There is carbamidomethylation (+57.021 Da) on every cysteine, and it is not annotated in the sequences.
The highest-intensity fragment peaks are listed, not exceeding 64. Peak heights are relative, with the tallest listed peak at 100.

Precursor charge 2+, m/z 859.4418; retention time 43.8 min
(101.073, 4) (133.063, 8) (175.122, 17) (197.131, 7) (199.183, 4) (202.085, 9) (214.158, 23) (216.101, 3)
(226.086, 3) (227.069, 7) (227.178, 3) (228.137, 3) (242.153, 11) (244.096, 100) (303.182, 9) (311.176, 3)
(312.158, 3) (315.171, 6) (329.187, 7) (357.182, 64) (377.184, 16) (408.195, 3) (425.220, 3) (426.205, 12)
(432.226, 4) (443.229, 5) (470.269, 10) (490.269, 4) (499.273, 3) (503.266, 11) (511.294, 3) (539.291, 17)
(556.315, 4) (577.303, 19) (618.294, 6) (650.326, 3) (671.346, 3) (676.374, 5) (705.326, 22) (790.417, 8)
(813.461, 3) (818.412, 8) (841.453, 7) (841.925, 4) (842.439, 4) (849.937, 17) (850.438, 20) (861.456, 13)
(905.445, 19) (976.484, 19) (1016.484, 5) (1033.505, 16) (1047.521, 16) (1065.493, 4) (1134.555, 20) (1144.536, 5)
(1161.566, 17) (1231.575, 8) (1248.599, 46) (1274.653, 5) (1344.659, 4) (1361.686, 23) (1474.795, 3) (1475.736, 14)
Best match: DQIINSADANVSISDR [75%]; or QISNLQQSISDAEQR as its M+1 isotope [15%]
Different peptides fit this precursor.
Observed mass: 1716.869 Da
Fragment annotation (best match):
- 175.122: y1 +R
- 377.184: y3 +SD
- 490.269: y4 +I
- 577.303: y5 +S
- 676.374: y6 +V
- 790.417: y7 +N
- 861.456: y8 +A
- 976.484: y9 +D
- 1047.521: y10 +A
- 1134.555: y11 +S
- 1248.599: y12 +N
- 1361.686: y13 +I
- 244.096: b2 +DQ
- 357.182: b3 +I
- 470.269: b4 +I
- 671.346: b6 +NS
- 1231.575: y12-NH3
- 1344.659: y13-NH3
- 226.086: b2-H2O
- 227.069: b2-NH3
- 216.101: a2
- 329.187: a3
- 199.183: int(II-CO)
- 202.085: int(NS)
- 214.158: int(QI-CO)
- 227.178: int(II)
- 228.137: int(IN)
- 242.153: int(QI)
- 315.171: int(INS)
- 101.073: immonium Q

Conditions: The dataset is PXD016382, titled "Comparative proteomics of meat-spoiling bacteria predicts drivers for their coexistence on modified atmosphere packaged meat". Sample conditions: material: bacterial cells; medium: meat simulation medium; time: exponential growth phase. Proteins were subjected to digestion with trypsin. The measurements used Q Exactive HF-X as the mass spectrometer and HCD for fragmentation.